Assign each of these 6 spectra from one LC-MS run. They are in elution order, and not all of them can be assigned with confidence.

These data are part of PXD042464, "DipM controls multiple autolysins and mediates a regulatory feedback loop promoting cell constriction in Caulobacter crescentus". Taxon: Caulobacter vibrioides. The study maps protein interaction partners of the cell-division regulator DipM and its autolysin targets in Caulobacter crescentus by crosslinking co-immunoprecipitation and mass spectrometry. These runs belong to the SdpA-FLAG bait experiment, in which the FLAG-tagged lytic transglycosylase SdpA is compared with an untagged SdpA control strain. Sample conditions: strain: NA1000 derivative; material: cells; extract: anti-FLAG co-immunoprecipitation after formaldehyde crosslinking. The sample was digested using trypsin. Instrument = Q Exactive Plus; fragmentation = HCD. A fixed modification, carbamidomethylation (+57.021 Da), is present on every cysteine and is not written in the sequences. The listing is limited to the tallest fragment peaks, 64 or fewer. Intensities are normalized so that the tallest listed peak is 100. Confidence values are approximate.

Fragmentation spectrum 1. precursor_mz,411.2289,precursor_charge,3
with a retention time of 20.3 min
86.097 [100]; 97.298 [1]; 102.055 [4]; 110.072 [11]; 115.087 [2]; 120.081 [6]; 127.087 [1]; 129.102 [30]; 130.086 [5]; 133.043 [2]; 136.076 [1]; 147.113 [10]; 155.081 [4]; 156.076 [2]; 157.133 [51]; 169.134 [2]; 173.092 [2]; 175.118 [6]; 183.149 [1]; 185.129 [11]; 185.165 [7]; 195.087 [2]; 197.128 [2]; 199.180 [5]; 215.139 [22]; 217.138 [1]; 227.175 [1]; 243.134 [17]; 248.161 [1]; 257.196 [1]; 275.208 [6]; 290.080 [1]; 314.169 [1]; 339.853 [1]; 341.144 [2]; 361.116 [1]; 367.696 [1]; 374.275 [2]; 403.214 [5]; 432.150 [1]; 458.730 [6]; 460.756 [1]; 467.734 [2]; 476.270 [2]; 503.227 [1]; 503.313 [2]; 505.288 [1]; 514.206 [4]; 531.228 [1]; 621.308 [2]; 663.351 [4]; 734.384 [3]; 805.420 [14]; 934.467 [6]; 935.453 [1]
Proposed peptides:
  AILEAACEVKK: 99%
Assignments: 86.097 is imm(L/I), 102.055 is imm(E), 129.102 is y1-H2O, 130.086 is y1-NH3, 133.043 is imm(C(cam)), 147.113 is y1, 157.133 is a2, 185.129 is b2, 199.180 is internal IL-CO, 215.139 is internal LE-CO, 227.175 is internal IL, 243.134 is internal LE, 257.196 is y2-H2O, 275.208 is y2, 290.080 is internal CE, 314.169 is internal LEA, 361.116 is internal ACE, 367.696 is y6++, 374.275 is y3, 403.214 is y7++, 432.150 is internal EAAC, 458.730 is y8-H2O++, 467.734 is y8++, 503.313 is y4, 663.351 is y5, 734.384 is y6, 805.420 is y7, 934.467 is y8

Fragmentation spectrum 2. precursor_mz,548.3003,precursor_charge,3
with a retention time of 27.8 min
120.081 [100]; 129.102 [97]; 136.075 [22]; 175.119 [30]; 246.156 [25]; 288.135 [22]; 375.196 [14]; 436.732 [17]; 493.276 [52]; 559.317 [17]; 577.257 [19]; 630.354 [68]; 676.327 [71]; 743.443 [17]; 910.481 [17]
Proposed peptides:
  DGRVTKGDALAALEAR: 90%
Assignments: 175.119 is y1, 246.156 is y2, 375.196 is y3, 559.317 is y5, 630.354 is y6, 743.443 is y7

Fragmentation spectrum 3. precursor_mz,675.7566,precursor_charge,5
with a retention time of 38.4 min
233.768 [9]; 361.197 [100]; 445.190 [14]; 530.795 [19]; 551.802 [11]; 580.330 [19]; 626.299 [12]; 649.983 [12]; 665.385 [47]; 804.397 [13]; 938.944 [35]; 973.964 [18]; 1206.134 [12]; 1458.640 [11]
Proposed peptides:
  KVGVKHPDQAVVAVAGPIDHGQVHMTNLDWR: 60%
  none of these: 40%
Assignments: 361.197 is y2, 530.795 is b10++, 580.330 is b11++, 665.385 is b13++, 804.397 is y6, 973.964 is y17++

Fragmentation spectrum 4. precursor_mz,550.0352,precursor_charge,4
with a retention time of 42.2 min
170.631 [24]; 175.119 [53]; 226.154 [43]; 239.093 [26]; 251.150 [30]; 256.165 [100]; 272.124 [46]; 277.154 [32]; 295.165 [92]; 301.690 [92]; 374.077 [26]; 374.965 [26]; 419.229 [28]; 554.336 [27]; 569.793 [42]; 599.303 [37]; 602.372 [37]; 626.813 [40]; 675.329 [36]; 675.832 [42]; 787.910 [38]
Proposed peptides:
  DGVLHTPKPDCFLDGITRR: 90%
Assignments: 175.119 is y1, 272.124 is b3, 301.690 is y5++, 602.372 is y5, 626.813 is y10++, 675.329 is y11++, 675.832 is y11++ M+1, 787.910 is y13++

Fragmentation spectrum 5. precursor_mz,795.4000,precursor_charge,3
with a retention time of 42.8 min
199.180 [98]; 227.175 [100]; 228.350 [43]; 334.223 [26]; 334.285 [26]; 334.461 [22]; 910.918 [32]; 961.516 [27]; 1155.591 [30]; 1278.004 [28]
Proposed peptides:
  ILLSHTDGNFMGHVQQTMGAVK: 60%
  none of these: 40%
Assignments: 199.180 is a2, 227.175 is b2, 910.918 is y17++, 961.516 is y9, 1155.591 is y11

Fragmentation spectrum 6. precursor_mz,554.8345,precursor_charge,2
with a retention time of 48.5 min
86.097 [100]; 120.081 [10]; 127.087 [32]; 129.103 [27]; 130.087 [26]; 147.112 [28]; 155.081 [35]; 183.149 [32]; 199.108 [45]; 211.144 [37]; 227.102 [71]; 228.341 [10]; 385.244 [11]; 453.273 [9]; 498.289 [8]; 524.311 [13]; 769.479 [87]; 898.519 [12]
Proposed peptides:
  LPEPLLEAVK: 90%
Assignments: 86.097 is imm(L/I), 129.103 is y1-H2O, 130.087 is y1-NH3, 147.112 is y1, 183.149 is a2, 199.108 is internal PE-CO, 211.144 is b2, 227.102 is internal PE, 385.244 is y7++, 453.273 is internal EPLL, 498.289 is y9++, 769.479 is y7, 898.519 is y8